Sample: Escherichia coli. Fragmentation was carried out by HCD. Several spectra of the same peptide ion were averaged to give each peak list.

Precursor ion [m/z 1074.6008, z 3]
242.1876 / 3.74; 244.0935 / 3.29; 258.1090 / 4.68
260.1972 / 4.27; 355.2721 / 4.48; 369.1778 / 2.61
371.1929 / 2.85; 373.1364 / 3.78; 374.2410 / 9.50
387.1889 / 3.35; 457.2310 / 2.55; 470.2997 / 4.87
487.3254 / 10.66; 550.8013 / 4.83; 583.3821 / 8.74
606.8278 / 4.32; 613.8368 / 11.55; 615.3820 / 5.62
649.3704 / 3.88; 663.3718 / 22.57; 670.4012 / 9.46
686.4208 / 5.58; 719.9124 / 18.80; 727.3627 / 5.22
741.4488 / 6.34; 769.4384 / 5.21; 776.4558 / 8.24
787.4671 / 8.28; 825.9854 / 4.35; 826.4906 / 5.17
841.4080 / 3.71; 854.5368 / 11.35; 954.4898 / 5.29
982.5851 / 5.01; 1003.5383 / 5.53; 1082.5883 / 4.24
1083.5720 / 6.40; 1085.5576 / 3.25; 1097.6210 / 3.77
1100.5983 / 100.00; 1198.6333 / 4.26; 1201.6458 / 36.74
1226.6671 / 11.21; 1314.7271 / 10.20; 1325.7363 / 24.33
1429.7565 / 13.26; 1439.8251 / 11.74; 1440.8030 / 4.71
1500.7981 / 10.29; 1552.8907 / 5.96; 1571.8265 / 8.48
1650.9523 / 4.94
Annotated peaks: 260.1972 (y2 +LK) | 374.2410 (y3 +N) | 487.3254 (y4 +L) | 615.3820 (y5 +Q) | 686.4208 (y6 +A) | 787.4671 (y7 +T) | 1003.5383 (y9 +SE) | 1100.5983 (y10 +P) | 550.8013 (y10 2+) | 1201.6458 (y11 +T) | 1314.7271 (y12 +L) | 1429.7565 (y13 +D) | 1500.7981 (y14 +A) | 1571.8265 (y15 +A) | 242.1876 (b2 +KI) | 355.2721 (b3 +I) | 470.2997 (b4 +D) | 583.3821 (b5 +L) | 741.4488 (b7 +SA) | 854.5368 (b8 +I) | 982.5851 (b9 +Q) | 1097.6210 (b10 +D) | 1226.6671 (b11 +E) | 613.8368 (b11 2+) | 1325.7363 (b12 +V) | 663.3718 (b12 2+) | 719.9124 (b13 2+ +I) | 776.4558 (b14 2+ +L) | 1650.9523 (b15 +V) | 825.9854 (b15 2+) | 1082.5883 (y10-H2O) | 1083.5720 (y10-NH3) | 244.0935 (int QD) | 258.1090 (int AAD) | 371.1929 (int AADL) | 373.1364 (int QDE) | 387.1889 (int DLSA) | 457.2310 (int DEVI) | 826.4906 (b15 2+ isotope)
Sequence: KIIDLSAIQDEVILVAADLTPSETAQLNLK (0.99)
Formula: C143H245N35O48
Intensity explained: 86%
Bond coverage: 25 of 29
Order not shown by the fragments: K1-I2, S6-A7, S22-E23, L29-K30